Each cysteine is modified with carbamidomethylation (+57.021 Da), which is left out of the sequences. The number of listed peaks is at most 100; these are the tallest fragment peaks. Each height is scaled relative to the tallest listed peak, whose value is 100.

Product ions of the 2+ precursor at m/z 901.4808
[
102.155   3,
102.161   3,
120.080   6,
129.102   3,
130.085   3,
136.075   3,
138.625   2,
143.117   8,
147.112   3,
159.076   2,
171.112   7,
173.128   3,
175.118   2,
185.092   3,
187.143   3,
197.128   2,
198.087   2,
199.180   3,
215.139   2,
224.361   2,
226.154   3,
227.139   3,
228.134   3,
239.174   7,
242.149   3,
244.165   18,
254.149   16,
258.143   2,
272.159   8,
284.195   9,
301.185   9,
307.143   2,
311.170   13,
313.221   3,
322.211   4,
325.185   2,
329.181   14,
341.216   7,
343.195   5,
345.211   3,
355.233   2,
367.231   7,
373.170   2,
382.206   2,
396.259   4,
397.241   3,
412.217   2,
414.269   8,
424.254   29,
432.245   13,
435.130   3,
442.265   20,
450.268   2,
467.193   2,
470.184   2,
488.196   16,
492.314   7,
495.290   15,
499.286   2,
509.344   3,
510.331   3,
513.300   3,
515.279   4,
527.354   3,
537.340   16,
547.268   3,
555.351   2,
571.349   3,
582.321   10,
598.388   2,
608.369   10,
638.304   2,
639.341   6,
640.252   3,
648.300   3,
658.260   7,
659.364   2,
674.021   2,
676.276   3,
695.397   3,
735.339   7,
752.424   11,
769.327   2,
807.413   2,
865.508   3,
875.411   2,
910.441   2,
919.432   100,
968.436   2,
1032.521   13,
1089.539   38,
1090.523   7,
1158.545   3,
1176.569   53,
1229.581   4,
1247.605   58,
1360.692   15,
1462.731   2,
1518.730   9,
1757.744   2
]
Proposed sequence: GLIGTIASGLPSSTDSTPK
Chance of being right: 0.99
Modified residues: none; Formula: C77H132N20O29; Monoisotopic mass: 1800.9469 Da; Mass error: +0.1 ppm; Matched intensity: 71%; Bonds covered: 14 of 18; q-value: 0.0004; Protein: Myosin IB heavy chain (myoB, P34092); Protein positions: 905-923; Organism: Dictyostelium discoideum; Residues the ladder does not order: G1-L2, P11-T14
Peak assignments: {"y1": 147.112, "y2": 244.165, "y3": 345.211, "y4": 432.245, "y5": 547.268, "y9": 919.432, "y10": 1032.521, "y11": 1089.539, "y12": 1176.569, "y13": 1247.605, "y14": 1360.692, "b2": 171.112, "b3": 284.195, "b4": 341.216, "b5": 442.265, "b6": 555.351, "y1-H2O": 129.102, "y1-NH3": 130.085, "y2-H2O": 226.154, "y2-NH3": 227.139, "y17-H2O++": 807.413, "b5-H2O": 424.254, "b6-H2O": 537.340, "b7-H2O": 608.369, "b9-H2O": 752.424, "b10-H2O": 865.508, "a2": 143.117, "a4": 313.221, "a5": 414.269, "a6": 527.354, "GT internal": 159.076, "PS internal": 185.092, "TI-CO internal": 187.143, "TI-H2O internal": 197.128, "TI internal": 215.139, "IGT-H2O internal": 254.149, "SGL internal": 258.143, "IGT internal": 272.159, "IASG internal": 329.181, "GTIA internal": 343.195, "PSST internal": 373.170, "PSSTD internal": 488.196}

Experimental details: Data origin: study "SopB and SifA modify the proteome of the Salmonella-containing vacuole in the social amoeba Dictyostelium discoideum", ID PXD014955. Species in the dataset: Dictyostelium discoideum and Salmonella enterica subsp. enterica serovar Typhimurium str. 14028S. Sample conditions: fraction: gel slice 3. The proteins underwent trypsin digestion. The instrument was Q Exactive, and the fragmentation method was HCD.